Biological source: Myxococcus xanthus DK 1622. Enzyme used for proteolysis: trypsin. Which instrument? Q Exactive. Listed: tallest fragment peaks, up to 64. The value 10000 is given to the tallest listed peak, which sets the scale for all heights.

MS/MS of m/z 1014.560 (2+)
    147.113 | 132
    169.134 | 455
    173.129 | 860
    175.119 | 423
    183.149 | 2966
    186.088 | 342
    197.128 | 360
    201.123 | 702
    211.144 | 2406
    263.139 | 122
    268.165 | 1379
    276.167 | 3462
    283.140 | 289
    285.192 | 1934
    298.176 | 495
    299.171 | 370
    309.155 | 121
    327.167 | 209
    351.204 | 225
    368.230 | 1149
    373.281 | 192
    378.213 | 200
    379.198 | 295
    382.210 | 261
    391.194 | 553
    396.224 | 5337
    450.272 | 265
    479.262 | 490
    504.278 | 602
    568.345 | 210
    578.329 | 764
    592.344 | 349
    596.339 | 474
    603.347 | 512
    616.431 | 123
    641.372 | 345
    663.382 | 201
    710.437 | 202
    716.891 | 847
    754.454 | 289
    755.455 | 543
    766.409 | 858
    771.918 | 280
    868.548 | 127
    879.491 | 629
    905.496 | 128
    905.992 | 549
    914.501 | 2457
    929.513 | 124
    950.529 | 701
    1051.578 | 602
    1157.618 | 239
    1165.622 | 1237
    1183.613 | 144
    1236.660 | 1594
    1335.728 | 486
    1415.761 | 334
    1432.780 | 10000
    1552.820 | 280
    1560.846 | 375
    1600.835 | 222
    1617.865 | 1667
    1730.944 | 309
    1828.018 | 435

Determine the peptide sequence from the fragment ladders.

For the precursor at m/z 1014.560 in charge state 2+, the neutral mass is 2027.105 Da.

y series, reading in from the C-terminus, initial value water plus a proton (19.018):
y1 175.119: +156.101 = R
y2 276.167: +101.048 = T
y3 391.194: +115.027 = D
y4 504.278: +113.084 = L/I
y5 603.347: +99.069 = V
y6 766.409: +163.062 = Y
y7 879.491: +113.082 = L/I
y8 950.529: +71.038 = A
y9 1051.578: +101.049 = T
y10 1165.622: +114.044 = N
y11 1236.660: +71.038 = A
y12 1335.728: +99.068 = V
y13 1432.780: +97.052 = P
y14 1560.846: +128.066 = Q
y15 1617.865: +57.019 = G
y16 1730.944: +113.079 = L/I
Spacing between the final y ion and MH+: 297.17 = unidentified residues

The b ladder begins at 1.007 (a proton) and is read from the N-terminus:
b2 201.123: +200.116 = possibly L/I + S, or T + V
b3 298.176: +97.053 = P
b? 596.339: +298.163 = unidentified residues

From these steps alone: [200.116]PLGQPVANTALYVLDTR. I and L are not distinguished.

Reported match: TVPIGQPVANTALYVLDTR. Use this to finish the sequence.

The gap of 200.116 is TV, calculated 200.116.
The peptide's calculated mass is 2027.105 Da.

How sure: 0.99
Labelled peaks: 175.119 y1, 276.167 y2, 391.194 y3, 504.278 y4, 603.347 y5, 766.409 y6, 879.491 y7, 950.529 y8, 1051.578 y9, 1165.622 y10, 1236.660 y11, 1335.728 y12, 1432.780 y13, 716.891 y13^2+, 1560.846 y14, 1617.865 y15, 1730.944 y16, 914.501 y17^2+, 201.123 b2, 298.176 b3, 596.339 b6, 1415.761 y13-NH3, 771.918 y14-H2O^2+, 1600.835 y15-NH3, 905.496 y17-H2O^2+, 905.992 y17-NH3^2+, 450.272 b5-H2O, 578.329 b6-H2O, 173.129 a2, 568.345 a6, 169.134 internal VP-CO, 183.149 internal PI-CO, 186.088 internal GQ, 197.128 internal VP, 211.144 internal PI, 263.139 internal YV, 268.165 internal PIG, 283.140 internal GQP, 299.171 internal IGQ, 382.210 internal GQPV, 396.224 internal PIGQ, 592.344 internal PIGQPV